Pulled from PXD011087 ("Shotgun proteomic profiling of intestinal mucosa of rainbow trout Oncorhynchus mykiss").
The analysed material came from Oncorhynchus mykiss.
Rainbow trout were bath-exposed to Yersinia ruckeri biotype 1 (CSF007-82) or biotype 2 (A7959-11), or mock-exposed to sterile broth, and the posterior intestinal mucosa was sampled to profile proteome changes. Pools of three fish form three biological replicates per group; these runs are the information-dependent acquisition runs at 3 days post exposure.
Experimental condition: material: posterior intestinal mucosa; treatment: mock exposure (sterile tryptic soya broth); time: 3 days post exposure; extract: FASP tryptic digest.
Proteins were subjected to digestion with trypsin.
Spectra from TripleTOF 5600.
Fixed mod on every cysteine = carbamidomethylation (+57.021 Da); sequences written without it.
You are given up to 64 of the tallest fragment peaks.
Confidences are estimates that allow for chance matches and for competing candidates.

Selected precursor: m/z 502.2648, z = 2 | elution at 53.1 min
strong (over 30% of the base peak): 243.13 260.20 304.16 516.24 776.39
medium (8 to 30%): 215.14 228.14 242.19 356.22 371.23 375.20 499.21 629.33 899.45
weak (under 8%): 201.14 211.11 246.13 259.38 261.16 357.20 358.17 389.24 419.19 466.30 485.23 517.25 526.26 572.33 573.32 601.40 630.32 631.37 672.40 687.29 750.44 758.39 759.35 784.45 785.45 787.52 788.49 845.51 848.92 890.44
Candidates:
  NLFLPDER (prob. 0.99)
Mods: none
Formula: C45H70N12O14
Precursor mass error: +1.6 ppm
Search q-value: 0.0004
Measured neutral mass: 1002.515 Da
Order not shown by the fragments: N1-L2, E7-R8
Fragment matches:
- 304.16: y2
- 419.19: y3
- 516.24: y4
- 629.33: y5
- 776.39: y6
- 228.14: b2
- 375.20: b3
- 499.21: y4-NH3
- 758.39: y6-H2O
- 211.11: b2-NH3
- 357.20: b3-H2O